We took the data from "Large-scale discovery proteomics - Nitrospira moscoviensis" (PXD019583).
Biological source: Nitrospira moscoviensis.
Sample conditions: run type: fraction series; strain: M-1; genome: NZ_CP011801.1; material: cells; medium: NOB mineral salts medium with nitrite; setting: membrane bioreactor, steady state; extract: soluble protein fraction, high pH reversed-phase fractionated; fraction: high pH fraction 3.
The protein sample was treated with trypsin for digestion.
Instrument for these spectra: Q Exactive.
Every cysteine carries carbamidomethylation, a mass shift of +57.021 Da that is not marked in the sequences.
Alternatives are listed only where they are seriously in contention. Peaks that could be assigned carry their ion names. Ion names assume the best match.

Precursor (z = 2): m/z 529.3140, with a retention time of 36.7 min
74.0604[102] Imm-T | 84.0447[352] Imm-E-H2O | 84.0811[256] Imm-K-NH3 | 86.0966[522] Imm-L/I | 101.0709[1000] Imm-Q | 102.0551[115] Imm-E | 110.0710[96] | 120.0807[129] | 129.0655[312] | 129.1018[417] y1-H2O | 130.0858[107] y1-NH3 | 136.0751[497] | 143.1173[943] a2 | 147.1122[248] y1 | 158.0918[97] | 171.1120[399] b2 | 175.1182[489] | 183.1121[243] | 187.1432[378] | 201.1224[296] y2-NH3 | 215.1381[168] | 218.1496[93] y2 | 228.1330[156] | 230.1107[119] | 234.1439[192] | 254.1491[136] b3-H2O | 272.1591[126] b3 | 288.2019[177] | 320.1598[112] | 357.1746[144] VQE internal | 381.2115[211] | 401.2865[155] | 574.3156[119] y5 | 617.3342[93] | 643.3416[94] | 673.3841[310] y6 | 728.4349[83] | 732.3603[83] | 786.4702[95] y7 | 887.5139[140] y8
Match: AVTLVQEVAK (very high)
Elemental formula: C47H84N12O15; Calculated mass: 1056.6179 Da; Bonds covered: 6 of 9; Protein's organism: Nitrospira moscoviensis; Neutral mass: 1056.613 Da; Residues whose order the peaks leave open: A1-V2, Q6-V8